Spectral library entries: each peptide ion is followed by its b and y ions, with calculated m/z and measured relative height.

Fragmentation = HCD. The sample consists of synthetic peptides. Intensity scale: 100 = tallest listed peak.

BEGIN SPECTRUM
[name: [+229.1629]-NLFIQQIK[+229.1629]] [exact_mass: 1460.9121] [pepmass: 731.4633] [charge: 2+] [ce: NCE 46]
|mass/charge|I %|ion|
|---:|---:|---:|
|344.213|100|b_1|
|376.276|30|y_1|
|457.297|67|b_2|
|489.360|13|y_2|
|604.366|54|b_3|
|617.418|6|y_3|
|717.450|14|b_4|
|745.477|4|y_4|
|845.508|9|b_5|
|858.561|2|y_5|
|973.567|2|b_6|
END SPECTRUM

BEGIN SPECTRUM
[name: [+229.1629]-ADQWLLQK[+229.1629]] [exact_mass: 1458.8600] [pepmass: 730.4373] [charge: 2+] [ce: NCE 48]
|mass/charge|I %|ion|
|---:|---:|---:|
|301.207|25|b_1|
|376.276|19|y_1|
|416.234|100|b_2|
|504.334|10|y_2|
|544.293|49|b_3|
|617.418|7|y_3|
|730.372|18|b_4|
|730.502|3|y_4|
|843.456|7|b_5|
END SPECTRUM

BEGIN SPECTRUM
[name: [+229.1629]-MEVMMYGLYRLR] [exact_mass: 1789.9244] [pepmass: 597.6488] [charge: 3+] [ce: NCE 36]
|mass/charge|I %|ion|
|---:|---:|---:|
|175.119|43|y_1|
|288.203|9|y_2|
|361.211|12|b_1|
|470.772|22|y_7 2+|
|490.253|40|b_2|
|536.292|8|y_8 2+|
|589.322|91|b_3|
|601.812|9|y_9 2+|
|651.346|16|y_10 2+|
|715.868|8|y_11 2+|
|720.362|100|b_4|
|752.372|31|b_10 2+|
|777.473|17|y_6|
|808.914|19|b_11 2+|
|851.403|58|b_5|
|940.536|19|y_7|
|1071.487|22|b_7|
|1202.617|7|y_9|
END SPECTRUM

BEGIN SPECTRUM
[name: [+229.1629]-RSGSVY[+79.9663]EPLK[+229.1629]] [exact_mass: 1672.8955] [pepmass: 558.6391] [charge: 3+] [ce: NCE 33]
|mass/charge|I %|ion|
|---:|---:|---:|
|193.639|5|b_1 2+|
|265.666|11|b_3 2+|
|293.710|34|y_3 2+|
|309.182|16|b_4 2+|
|358.716|35|b_5 2+|
|376.276|52|y_1|
|480.231|47|b_6 2+|
|489.360|18|y_2|
|530.325|3|b_3|
|544.752|100|b_7 2+|
|586.413|89|y_3|
|593.279|15|b_8 2+|
|649.821|8|b_9 2+|
|715.455|14|y_4|
|958.485|10|y_5|
|1057.553|4|y_6|
|1088.498|9|b_7|
END SPECTRUM

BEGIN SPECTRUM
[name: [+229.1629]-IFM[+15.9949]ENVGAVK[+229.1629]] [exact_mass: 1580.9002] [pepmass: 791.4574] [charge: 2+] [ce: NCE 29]
|mass/charge|I %|ion|
|---:|---:|---:|
|343.254|100|b_1|
|376.276|75|y_1|
|475.344|23|y_2|
|490.323|24|b_2|
|546.381|17|y_3|
|603.403|73|y_4|
|637.358|14|b_3|
|702.471|17|y_5|
|766.401|17|b_4|
|816.514|22|y_6|
|880.444|15|b_5|
|979.512|19|b_6|
|1206.639|18|b_9|
|1239.661|22|y_9|
END SPECTRUM

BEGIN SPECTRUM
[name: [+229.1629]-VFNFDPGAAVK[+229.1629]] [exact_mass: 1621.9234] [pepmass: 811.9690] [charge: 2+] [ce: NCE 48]
|mass/charge|I %|ion|
|---:|---:|---:|
|329.239|100|b_1|
|376.276|58|y_1|
|475.344|19|y_2|
|476.307|27|b_2|
|546.381|12|y_3|
|590.350|25|b_3|
|617.418|4|y_4|
|674.440|6|y_5|
|737.418|5|b_4|
|771.493|23|y_6|
|852.445|22|b_5|
|1006.520|3|b_7|
|1077.557|1|b_8|
END SPECTRUM

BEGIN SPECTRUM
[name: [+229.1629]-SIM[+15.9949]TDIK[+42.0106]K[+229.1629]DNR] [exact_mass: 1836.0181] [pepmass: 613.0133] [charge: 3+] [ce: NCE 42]
|mass/charge|I %|ion|
|---:|---:|---:|
|175.119|19|y_1|
|289.162|100|y_2|
|317.202|23|b_1|
|381.227|1|y_4 2+|
|404.189|3|y_3|
|430.286|14|b_2|
|466.280|2|y_5 2+|
|522.822|25|y_6 2+|
|577.322|3|b_3|
|580.335|13|y_7 2+|
|630.859|2|y_8 2+|
|761.447|2|y_4|
|793.396|2|b_5|
|931.552|1|y_5|
END SPECTRUM